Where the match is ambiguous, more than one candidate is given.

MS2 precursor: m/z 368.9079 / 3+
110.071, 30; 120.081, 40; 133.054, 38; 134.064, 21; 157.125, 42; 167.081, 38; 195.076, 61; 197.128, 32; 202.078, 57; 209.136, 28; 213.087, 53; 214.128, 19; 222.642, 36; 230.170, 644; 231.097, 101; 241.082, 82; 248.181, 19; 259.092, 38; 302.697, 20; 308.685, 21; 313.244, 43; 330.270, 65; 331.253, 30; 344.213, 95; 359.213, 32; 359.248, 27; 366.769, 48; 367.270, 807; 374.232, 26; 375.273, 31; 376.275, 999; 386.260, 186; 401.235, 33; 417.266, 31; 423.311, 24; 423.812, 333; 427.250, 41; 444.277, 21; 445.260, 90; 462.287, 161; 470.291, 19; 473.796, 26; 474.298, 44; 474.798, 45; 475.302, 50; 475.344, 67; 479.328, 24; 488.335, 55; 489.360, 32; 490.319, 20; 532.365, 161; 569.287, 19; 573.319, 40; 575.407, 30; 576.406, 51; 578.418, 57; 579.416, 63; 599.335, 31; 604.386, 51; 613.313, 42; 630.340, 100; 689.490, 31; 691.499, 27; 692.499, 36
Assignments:
| m/z | ion |
|---|---|
| 376.275 | y1 +K[+229.1629] |
| 489.360 | y2 +L |
| 479.328 | y6^2+ |
| 417.266 | b3 +FRI |
| 209.136 | b3^2+ |
| 308.685 | b5^2+ +QA |
| 359.248 | y1-NH3 |
| 599.335 | b5-NH3 |
| 120.081 | imm(F) |
| 230.170 | whole tag |
Leading candidate: FRIQALK[+229.1629]
Chance of being right: 85%
Mods: a TMT 6/10/11-plex tag on K7 | Monoisotopic mass: 1103.7018 Da | Cleavages seen: 4 of 6 | Precursor neutral mass: 1103.702 Da | Order not fixed by the main ion series: R2-I3, Q4-A5

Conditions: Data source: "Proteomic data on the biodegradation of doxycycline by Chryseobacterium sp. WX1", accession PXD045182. The sample was sourced from Chryseobacterium sp. P567. The peptides come from proteins digested with trypsin. Instrument used: Orbitrap Exploris 480. Fragmentation used: HCD.